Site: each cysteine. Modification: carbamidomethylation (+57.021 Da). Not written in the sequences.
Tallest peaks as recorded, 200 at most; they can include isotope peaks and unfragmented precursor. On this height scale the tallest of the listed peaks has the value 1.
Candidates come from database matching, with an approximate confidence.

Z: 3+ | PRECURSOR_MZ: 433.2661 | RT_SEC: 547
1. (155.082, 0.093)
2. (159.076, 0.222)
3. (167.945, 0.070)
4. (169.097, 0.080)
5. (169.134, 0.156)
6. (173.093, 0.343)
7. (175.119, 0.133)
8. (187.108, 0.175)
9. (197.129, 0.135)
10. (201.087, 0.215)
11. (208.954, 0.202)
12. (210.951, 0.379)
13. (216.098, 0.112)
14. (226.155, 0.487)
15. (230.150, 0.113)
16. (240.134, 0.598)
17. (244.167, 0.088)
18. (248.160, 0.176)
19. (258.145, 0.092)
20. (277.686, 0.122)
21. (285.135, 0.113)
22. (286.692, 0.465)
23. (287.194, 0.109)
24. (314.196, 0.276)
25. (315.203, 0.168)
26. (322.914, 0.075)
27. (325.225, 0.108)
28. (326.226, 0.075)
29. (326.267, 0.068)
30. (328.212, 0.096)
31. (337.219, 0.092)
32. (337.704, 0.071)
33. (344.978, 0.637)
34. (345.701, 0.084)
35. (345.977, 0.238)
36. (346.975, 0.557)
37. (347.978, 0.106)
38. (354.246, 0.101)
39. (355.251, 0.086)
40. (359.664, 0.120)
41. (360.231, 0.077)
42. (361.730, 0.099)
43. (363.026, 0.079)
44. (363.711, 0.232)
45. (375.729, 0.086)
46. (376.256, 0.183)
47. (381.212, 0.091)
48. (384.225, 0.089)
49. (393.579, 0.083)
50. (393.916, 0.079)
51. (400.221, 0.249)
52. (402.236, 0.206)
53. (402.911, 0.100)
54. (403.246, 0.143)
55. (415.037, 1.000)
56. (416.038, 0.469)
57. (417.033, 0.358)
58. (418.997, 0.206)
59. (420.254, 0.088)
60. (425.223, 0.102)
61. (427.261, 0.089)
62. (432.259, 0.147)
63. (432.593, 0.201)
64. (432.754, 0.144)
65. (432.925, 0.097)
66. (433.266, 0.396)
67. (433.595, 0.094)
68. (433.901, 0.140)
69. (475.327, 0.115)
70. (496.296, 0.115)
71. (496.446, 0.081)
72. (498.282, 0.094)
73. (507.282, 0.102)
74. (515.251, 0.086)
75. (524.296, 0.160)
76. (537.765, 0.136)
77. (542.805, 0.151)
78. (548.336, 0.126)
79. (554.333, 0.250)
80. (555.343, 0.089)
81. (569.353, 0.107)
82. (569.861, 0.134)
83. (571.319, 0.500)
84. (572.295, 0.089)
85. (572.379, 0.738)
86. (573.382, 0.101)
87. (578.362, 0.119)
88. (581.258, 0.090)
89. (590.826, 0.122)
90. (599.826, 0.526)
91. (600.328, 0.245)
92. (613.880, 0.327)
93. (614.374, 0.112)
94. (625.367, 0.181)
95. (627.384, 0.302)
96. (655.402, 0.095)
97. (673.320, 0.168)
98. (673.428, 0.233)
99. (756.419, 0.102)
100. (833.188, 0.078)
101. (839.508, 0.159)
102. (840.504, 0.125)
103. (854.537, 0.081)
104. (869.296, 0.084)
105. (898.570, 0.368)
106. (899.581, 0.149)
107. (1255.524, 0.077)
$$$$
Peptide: AAEKPKTPVKTK (confidence 99%)
Modified residues: none | Share of listed intensity explained: 27% | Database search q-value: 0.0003 | Measured neutral mass: 1296.776 Da
Labelled peaks:
y2 +TK 248.16
y3 +K 376.26
y4 +V 475.33
y5 +P 572.38
y5++ 286.69
y6 +T 673.43
y6++ 337.22
y8 +PK 898.57
y10++ +EK 578.36
y11++ +A 613.88
b4 400.22
b6 +PK 625.37
b7++ +T 363.71
y2-H2O 230.15
y5-H2O++ 277.69
y6-H2O++ 328.21
y10-H2O++ 569.35
b5-H2O++ 240.13
precursor-H2O+++ 427.26
precursor+++ 433.27
internal PVK 325.23
y5++ isotope 287.19
y5 isotope 573.38
y8 isotope 899.58

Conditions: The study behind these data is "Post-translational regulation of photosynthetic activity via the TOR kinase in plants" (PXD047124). The material is from Nicotiana benthamiana. Experimental condition: material: leaf; treatment: vehicle (DMSO). Protein cleavage by trypsin. Precursors were fragmented using HCD; instrument: Q Exactive.